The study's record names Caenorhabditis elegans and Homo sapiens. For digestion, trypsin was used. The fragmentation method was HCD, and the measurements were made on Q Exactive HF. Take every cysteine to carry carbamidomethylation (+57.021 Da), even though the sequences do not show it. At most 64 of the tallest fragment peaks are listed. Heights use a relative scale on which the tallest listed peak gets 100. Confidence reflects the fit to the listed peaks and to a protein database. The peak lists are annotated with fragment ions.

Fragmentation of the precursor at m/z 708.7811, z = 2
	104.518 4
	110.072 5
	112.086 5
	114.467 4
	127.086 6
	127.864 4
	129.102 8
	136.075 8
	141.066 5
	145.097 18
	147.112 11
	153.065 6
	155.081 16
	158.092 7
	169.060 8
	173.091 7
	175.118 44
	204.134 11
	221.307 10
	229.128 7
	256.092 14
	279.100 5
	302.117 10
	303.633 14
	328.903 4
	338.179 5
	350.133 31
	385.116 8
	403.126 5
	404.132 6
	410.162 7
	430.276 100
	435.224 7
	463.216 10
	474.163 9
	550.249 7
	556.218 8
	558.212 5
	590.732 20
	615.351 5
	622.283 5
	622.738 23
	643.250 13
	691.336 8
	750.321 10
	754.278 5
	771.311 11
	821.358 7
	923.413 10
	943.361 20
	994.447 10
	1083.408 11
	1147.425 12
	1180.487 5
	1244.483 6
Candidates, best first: unassigned